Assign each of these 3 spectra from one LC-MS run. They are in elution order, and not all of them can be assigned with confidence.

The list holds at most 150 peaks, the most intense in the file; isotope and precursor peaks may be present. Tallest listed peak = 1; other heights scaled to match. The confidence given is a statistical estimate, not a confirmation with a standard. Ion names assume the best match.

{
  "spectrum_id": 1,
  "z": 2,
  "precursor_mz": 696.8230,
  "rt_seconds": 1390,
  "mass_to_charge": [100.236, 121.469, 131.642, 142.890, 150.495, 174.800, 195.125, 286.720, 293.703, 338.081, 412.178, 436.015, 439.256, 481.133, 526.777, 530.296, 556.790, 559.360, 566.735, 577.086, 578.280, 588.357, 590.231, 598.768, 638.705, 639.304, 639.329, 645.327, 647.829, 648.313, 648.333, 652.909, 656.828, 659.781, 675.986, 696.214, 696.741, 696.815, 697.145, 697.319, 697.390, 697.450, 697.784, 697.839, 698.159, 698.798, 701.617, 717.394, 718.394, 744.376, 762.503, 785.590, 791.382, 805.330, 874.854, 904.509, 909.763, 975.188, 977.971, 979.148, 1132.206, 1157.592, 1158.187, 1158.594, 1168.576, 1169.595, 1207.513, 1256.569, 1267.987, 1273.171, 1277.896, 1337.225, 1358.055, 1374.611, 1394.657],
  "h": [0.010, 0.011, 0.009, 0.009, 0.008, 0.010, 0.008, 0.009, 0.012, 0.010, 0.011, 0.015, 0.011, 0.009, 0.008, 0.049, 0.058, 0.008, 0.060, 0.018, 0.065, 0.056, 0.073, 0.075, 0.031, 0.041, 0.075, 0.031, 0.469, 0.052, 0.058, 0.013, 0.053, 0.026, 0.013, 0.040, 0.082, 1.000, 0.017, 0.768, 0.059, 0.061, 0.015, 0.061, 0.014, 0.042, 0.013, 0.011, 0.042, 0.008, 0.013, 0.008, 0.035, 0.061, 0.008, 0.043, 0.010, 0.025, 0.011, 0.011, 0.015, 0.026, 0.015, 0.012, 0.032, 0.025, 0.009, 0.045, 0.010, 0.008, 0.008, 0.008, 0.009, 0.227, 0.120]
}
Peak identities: nothing assigned
Possible sequences: no reliable match

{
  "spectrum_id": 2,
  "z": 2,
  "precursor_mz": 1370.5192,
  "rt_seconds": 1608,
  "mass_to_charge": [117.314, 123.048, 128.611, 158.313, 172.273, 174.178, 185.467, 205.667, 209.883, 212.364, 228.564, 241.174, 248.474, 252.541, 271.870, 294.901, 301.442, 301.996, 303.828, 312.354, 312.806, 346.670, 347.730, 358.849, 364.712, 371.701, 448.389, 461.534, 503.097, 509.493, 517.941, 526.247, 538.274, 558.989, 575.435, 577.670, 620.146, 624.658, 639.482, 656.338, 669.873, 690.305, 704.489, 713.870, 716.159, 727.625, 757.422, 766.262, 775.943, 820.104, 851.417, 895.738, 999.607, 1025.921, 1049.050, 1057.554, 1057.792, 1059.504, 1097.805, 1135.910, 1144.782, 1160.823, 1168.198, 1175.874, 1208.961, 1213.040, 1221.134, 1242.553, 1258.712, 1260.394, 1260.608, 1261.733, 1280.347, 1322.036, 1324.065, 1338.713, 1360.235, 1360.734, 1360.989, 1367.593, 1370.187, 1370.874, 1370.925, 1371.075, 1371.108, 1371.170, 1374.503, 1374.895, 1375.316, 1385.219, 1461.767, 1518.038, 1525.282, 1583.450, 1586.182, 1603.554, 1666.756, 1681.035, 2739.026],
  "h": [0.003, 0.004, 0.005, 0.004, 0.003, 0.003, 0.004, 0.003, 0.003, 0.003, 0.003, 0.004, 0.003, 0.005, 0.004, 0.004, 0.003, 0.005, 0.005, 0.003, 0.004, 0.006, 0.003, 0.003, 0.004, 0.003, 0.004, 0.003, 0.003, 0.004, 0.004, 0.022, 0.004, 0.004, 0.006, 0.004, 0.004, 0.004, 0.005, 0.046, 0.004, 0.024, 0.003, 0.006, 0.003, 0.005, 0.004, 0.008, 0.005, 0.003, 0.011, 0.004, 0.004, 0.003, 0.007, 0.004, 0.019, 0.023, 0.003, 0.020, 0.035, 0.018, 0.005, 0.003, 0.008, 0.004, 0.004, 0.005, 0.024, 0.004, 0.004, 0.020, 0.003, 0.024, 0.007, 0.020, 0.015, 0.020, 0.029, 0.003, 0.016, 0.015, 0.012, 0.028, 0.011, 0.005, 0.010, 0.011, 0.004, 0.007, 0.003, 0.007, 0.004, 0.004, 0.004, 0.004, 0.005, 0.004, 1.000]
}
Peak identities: nothing assigned
Possible sequences: none found

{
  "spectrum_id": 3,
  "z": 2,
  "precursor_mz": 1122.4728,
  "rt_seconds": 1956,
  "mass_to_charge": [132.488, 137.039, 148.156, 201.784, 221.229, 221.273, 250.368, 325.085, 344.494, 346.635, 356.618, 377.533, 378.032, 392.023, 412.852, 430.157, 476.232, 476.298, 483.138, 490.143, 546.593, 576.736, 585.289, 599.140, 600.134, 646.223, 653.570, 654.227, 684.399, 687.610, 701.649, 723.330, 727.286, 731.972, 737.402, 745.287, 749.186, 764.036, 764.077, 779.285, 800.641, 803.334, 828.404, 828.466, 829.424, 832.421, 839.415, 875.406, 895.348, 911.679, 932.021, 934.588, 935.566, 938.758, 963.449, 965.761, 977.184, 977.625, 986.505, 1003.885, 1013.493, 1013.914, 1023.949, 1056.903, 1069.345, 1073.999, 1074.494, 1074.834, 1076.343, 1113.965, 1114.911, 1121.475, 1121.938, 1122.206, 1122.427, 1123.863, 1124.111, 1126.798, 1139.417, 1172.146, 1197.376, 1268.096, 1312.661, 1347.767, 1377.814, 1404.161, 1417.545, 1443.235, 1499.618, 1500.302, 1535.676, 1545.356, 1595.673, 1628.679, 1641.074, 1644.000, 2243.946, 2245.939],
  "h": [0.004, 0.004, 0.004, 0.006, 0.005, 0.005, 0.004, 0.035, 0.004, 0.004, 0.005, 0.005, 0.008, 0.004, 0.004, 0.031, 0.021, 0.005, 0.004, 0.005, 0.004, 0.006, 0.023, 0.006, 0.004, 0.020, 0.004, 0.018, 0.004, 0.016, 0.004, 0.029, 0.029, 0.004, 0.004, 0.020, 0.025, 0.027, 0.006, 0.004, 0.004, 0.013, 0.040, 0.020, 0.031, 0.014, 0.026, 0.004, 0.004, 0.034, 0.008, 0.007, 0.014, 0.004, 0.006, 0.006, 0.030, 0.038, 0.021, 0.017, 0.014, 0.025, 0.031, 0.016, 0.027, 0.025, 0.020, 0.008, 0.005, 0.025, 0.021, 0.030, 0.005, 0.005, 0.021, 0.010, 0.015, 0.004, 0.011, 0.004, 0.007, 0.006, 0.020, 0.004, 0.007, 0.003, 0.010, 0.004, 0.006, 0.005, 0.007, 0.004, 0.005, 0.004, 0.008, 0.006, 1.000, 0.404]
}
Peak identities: nothing assigned
Possible sequences: not identified

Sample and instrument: Species of origin: Homo sapiens. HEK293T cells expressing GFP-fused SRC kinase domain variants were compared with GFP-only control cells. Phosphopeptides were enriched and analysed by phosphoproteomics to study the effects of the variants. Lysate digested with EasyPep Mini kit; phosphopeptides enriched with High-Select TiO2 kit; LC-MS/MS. Experimental condition: strain: HEK293T; material: cell lysate; extract: TiO2 phosphopeptide enrichment. The digestion used trypsin.